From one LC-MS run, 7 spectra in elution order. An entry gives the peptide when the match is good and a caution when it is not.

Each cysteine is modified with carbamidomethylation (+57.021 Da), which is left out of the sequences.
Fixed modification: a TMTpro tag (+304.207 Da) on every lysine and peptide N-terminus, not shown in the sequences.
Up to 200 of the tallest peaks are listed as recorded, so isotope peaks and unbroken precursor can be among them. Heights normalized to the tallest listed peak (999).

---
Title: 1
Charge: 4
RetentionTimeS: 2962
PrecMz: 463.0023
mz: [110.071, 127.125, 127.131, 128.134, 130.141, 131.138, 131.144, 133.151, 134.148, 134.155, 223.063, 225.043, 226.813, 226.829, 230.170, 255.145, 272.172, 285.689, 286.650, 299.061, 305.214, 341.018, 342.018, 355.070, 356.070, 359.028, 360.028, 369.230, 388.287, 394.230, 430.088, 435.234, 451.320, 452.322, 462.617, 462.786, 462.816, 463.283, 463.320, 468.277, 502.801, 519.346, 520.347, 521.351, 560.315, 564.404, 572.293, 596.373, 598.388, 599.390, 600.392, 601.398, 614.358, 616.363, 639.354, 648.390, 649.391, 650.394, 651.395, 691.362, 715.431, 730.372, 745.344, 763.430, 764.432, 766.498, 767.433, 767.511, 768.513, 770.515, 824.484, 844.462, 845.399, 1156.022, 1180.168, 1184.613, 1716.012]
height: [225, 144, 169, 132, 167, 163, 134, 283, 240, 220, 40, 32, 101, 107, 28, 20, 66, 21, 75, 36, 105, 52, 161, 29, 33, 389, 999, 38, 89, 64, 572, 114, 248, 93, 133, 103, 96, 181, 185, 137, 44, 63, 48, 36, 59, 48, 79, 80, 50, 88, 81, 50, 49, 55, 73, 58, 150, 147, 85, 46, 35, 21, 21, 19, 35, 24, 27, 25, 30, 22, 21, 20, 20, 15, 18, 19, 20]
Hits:
1. YFDN[Deamidated]KHYPR - 0.99
Peak annotations:
* 110.071 = imm H
* 127.125 = reporter
* 127.131 = reporter
* 128.134 = reporter
* 130.141 = reporter
* 131.138 = reporter
* 131.144 = reporter
* 133.151 = reporter
* 134.148 = reporter
* 134.155 = reporter
* 255.145 = y(2)-NH3
* 272.172 = y(2)
* 286.650 = y(4)++
* 305.214 = cleaved tag
* 435.234 = y(3)
* 468.277 = b(1)
* 502.801 = y(5)++
* 560.315 = y(6)++
* 572.293 = y(4)
* 639.354 = b(5)++
* 691.362 = y(8)++
* 730.372 = b(3)
* 845.399 = b(4)

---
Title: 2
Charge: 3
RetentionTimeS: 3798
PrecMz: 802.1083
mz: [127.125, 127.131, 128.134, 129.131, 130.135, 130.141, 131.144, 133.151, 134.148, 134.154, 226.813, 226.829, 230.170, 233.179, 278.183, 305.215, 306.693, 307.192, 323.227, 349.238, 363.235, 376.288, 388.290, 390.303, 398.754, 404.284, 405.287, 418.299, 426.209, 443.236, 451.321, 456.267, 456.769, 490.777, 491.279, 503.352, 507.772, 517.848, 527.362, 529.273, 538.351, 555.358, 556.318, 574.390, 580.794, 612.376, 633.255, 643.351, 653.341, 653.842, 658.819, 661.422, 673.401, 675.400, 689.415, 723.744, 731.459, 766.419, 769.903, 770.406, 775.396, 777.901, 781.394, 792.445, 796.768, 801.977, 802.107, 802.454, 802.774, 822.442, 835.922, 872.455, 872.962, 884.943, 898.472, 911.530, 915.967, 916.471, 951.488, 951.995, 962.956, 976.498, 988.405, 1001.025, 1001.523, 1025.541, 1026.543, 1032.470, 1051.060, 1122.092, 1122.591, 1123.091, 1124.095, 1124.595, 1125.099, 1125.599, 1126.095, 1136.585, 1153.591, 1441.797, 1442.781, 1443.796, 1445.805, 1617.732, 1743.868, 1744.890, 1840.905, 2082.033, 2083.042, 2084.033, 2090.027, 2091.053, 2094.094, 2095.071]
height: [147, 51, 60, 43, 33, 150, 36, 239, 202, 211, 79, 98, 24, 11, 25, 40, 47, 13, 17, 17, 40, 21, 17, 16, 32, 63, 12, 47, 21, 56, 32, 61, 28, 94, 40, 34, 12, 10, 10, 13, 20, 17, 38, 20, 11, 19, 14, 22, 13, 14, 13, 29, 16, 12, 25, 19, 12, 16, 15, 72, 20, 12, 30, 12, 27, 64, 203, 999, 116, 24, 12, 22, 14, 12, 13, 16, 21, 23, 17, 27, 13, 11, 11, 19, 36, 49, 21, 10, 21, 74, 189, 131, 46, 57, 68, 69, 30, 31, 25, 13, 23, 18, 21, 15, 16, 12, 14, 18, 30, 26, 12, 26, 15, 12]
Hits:
1. VVASPGQGQQFEIQASK with a sodium ion in place of a proton (+21.982 Da) (unlocalised) - 0.40
Peak annotations:
* 127.125 = reporter
* 127.131 = reporter
* 128.134 = reporter
* 129.131 = reporter
* 130.135 = reporter
* 130.141 = reporter
* 131.144 = reporter
* 133.151 = reporter
* 134.148 = reporter
* 134.154 = reporter
* 305.215 = cleaved tag
* 376.288 = a(1)
* 404.284 = b(1)
* 405.287 = b(1) iso1
* 451.321 = y(1)
* 503.352 = b(2)
* 538.351 = y(2)
* 574.390 = b(3)
* 661.422 = b(4)
* 802.107 = prec+++
* 872.455 = y(13)++
* 872.962 = y(13)++ iso1
* 915.967 = y(14)++
* 916.471 = y(14)++ iso1
* 951.488 = y(15)++
* 951.995 = y(15)++ iso1
* 1001.025 = y(16)++
* 1001.523 = y(16)++ iso1

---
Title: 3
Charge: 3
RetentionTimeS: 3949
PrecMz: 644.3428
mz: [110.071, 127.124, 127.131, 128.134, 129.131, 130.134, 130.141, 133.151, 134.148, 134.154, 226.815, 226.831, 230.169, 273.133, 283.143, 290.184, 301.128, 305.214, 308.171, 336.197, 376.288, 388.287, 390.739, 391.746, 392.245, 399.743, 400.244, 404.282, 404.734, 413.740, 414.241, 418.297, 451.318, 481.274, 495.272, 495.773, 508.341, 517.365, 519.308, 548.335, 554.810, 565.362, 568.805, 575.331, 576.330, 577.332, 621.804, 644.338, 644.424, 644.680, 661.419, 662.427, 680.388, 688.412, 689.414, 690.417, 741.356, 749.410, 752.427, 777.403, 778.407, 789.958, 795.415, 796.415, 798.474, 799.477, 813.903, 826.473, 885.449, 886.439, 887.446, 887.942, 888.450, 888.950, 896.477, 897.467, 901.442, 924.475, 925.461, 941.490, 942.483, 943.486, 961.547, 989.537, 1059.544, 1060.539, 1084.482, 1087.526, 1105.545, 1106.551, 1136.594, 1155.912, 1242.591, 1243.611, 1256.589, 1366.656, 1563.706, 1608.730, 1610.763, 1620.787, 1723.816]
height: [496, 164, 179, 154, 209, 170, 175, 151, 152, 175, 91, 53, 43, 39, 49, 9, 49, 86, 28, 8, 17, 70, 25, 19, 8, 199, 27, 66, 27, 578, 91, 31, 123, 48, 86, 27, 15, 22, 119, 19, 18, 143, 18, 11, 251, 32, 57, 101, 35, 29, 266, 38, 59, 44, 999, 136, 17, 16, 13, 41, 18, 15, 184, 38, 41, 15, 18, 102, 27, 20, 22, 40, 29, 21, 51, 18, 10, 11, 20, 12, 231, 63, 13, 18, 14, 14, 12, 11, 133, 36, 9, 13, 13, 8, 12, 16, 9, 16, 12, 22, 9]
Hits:
1. VDGLHYFS[Formyl]DNK - 0.90
Peak annotations:
* 110.071 = imm H
* 127.124 = reporter
* 127.131 = reporter
* 128.134 = reporter
* 129.131 = reporter
* 130.134 = reporter
* 130.141 = reporter
* 133.151 = reporter
* 134.148 = reporter
* 134.154 = reporter
* 273.133 = internal-HY-CO
* 301.128 = internal-HY
* 305.214 = cleaved tag
* 308.171 = internal-GLH
* 376.288 = a(1)
* 404.282 = b(1)
* 404.734 = b(5)-H2O++
* 413.740 = b(5)++
* 414.241 = b(5)++ iso1
* 451.318 = y(1)
* 495.272 = b(6)++
* 495.773 = b(6)++ iso1
* 519.308 = b(2)
* 548.335 = a(3)
* 565.362 = y(2)
* 568.805 = b(7)++
* 576.330 = b(3)
* 577.332 = b(3) iso1
* 621.804 = y(7)++
* 644.338 = prec+++
* 661.419 = a(4)
* 662.427 = a(4) iso1
* 680.388 = y(3)
* 689.414 = b(4)
* 690.417 = b(4) iso1
* 777.403 = y(4)-H2O
* 778.407 = y(4)-H2O iso1
* 795.415 = y(4)
* 796.415 = y(4) iso1
* 798.474 = a(5)
* 799.477 = a(5) iso1
* 826.473 = b(5)
* 924.475 = y(5)-H2O
* 925.461 = y(5)-NH3
* 942.483 = y(5)
* 943.486 = y(5) iso1
* 989.537 = b(6)
* 1087.526 = y(6)-H2O
* 1105.545 = y(6)
* 1106.551 = y(6) iso1
* 1136.594 = b(7)
* 1366.656 = b(9)

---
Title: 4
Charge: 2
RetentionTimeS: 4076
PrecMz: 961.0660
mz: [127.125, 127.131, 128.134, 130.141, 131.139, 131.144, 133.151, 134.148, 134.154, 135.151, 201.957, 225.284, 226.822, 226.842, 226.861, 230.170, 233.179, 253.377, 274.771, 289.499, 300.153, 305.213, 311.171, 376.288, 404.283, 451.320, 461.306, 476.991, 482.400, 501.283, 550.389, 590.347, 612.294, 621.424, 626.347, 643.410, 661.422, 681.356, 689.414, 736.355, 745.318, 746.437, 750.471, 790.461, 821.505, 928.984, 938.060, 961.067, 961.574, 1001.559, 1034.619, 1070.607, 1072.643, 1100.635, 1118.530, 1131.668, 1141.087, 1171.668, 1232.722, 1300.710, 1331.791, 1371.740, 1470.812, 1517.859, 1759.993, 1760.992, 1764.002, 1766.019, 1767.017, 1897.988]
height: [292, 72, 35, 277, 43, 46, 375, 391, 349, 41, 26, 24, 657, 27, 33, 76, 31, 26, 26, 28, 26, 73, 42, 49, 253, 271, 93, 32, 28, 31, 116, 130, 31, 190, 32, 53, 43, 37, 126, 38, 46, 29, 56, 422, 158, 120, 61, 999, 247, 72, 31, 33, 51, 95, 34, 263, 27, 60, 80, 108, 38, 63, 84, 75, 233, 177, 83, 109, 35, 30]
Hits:
1. VGT[Formyl]VTPNVAEAVK - 0.90
Peak annotations:
* 127.125 = reporter
* 127.131 = reporter
* 128.134 = reporter
* 130.141 = reporter
* 131.139 = reporter
* 131.144 = reporter
* 133.151 = reporter
* 134.148 = reporter
* 134.154 = reporter
* 135.151 = reporter
* 300.153 = internal-VAE
* 305.213 = cleaved tag
* 311.171 = internal-PNV
* 376.288 = a(1)
* 404.283 = b(1)
* 451.320 = y(1)
* 461.306 = b(2)
* 550.389 = y(2)
* 590.347 = b(3)
* 621.424 = y(3)
* 661.422 = a(4)
* 689.414 = b(4)
* 750.471 = y(4)
* 790.461 = b(5)
* 821.505 = y(5)
* 961.067 = prec++
* 961.574 = prec++ iso1
* 1001.559 = b(7)
* 1034.619 = y(7)
* 1100.635 = b(8)
* 1131.668 = y(8)
* 1171.668 = b(9)
* 1232.722 = y(9)
* 1300.710 = b(10)
* 1331.791 = y(10)
* 1371.740 = b(11)
* 1470.812 = b(12)
* 1517.859 = y(12)

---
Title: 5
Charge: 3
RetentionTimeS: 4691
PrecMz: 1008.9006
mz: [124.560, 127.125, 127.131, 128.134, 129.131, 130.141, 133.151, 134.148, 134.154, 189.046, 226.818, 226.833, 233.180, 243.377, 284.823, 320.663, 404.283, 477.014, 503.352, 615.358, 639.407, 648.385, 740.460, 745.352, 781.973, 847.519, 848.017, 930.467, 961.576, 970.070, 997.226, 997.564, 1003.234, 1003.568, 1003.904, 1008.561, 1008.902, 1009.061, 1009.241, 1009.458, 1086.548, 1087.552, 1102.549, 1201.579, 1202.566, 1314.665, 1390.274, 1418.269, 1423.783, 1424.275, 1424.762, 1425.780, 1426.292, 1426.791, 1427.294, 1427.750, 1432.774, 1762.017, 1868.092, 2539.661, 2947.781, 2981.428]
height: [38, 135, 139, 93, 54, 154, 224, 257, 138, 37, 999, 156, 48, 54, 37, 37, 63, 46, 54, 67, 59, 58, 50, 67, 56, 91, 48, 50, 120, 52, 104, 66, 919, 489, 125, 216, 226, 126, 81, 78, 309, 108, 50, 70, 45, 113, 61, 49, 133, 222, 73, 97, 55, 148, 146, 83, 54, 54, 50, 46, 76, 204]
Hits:
1. VVINKDTTTIIDGVGEESAIQGR selected as M+1 - 0.90
Peak annotations:
* 127.125 = reporter
* 127.131 = reporter
* 128.134 = reporter
* 129.131 = reporter
* 130.141 = reporter
* 133.151 = reporter
* 134.148 = reporter
* 134.154 = reporter
* 404.283 = b(1)
* 503.352 = b(2)
* 639.407 = b(6)++
* 740.460 = b(8)++
* 781.973 = b(9)-H2O++
* 847.519 = b(10)++
* 848.017 = b(10)++ iso1
* 961.576 = b(12)++
* 1008.561 = prec+++
* 1008.902 = prec+++ iso1
* 1009.241 = prec+++ iso2
* 1102.549 = y(11)

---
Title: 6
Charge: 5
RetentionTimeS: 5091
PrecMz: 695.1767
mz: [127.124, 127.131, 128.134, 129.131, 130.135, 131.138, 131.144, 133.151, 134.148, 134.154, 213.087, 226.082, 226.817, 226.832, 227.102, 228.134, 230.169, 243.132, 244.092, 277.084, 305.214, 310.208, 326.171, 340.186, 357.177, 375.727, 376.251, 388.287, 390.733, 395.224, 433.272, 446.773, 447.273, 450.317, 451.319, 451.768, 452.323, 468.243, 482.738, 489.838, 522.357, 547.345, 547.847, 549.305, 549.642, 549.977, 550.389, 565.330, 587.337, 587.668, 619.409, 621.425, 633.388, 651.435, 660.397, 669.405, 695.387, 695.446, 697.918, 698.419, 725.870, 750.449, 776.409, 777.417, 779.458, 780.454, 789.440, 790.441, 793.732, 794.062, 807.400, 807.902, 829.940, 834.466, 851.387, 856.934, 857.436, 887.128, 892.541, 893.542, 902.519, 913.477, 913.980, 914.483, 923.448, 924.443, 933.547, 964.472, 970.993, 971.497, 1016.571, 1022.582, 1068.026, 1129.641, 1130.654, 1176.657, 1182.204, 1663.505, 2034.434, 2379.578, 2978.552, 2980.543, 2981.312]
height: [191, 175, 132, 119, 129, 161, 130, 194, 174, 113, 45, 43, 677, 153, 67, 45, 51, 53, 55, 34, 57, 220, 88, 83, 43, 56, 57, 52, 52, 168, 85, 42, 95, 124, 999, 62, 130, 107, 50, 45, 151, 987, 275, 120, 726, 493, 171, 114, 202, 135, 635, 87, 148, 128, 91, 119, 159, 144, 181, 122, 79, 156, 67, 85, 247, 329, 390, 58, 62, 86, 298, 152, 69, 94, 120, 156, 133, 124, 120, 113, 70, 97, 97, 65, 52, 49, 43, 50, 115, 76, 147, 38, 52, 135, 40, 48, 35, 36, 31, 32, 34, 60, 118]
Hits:
1. KLQDPFGHDLVYELEGGEYSLK with a sodium ion in place of a proton (+21.982 Da) (unlocalised) - 0.90
Peak annotations:
* 127.124 = reporter
* 127.131 = reporter
* 128.134 = reporter
* 129.131 = reporter
* 130.135 = reporter
* 131.138 = reporter
* 131.144 = reporter
* 133.151 = reporter
* 134.148 = reporter
* 134.154 = reporter
* 226.082 = internal-EGG-H2O
* 244.092 = internal-EGG
* 305.214 = cleaved tag
* 357.177 = internal-LQD
* 451.319 = y(1)
* 452.323 = y(1) iso1
* 547.345 = b(4)++
* 547.847 = b(4)++ iso1
* 549.642 = b(9)+++
* 549.977 = b(9)+++ iso1
* 587.337 = b(10)+++
* 587.668 = b(10)+++ iso1
* 651.435 = y(3)
* 660.397 = b(6)-H2O++
* 669.405 = b(6)++
* 697.918 = b(7)++
* 698.419 = b(7)++ iso1
* 725.870 = y(10)++
* 793.732 = y(18)+++
* 794.062 = y(18)+++ iso1
* 807.400 = y(11)++
* 807.902 = y(11)++ iso1
* 856.934 = y(12)++
* 857.436 = y(12)++ iso1
* 913.477 = y(13)++
* 913.980 = y(13)++ iso1
* 914.483 = y(13)++ iso2
* 970.993 = y(14)++
* 971.497 = y(14)++ iso1
* 1068.026 = y(16)++

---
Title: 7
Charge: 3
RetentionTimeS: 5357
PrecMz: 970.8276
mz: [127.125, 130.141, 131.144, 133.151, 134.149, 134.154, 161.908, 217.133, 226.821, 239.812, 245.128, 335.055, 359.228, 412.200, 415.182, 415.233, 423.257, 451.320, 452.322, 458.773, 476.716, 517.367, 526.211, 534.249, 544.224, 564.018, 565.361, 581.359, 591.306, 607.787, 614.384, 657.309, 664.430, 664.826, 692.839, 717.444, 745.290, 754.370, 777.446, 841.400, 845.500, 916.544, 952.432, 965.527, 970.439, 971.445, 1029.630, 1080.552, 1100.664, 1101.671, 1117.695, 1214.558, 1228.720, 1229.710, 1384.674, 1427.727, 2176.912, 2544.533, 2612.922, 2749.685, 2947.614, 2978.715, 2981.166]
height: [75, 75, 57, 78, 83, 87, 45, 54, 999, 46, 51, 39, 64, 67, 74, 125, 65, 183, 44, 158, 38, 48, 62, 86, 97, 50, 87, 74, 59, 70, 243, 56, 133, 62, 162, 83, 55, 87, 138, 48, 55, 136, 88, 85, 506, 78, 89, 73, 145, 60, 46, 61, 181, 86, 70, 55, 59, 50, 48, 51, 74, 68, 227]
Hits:
1. N[Deamidated]GNYSEPFLGVLAYDSTYYK - 0.85
2. NGN[Deamidated]YSEPFLGVLAYDSTYYK - 0.10
The doubt is over which residue is modified.
Peak annotations (top candidate):
* 127.125 = reporter
* 130.141 = reporter
* 131.144 = reporter
* 133.151 = reporter
* 134.149 = reporter
* 134.154 = reporter
* 415.233 = internal-PFLG
* 451.320 = y(1)
* 452.322 = y(1) iso1
* 591.306 = b(3)
* 614.384 = y(2)
* 754.370 = b(4)
* 777.446 = y(3)
* 841.400 = b(5)
* 952.432 = b(6)-H2O
* 965.527 = y(5)
* 1080.552 = y(6)
* 1214.558 = b(8)
* 1384.674 = b(10)
* 1427.727 = y(9)

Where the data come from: Peptides were produced with trypsin as the protease. Instrument for these spectra: Orbitrap Fusion Lumos.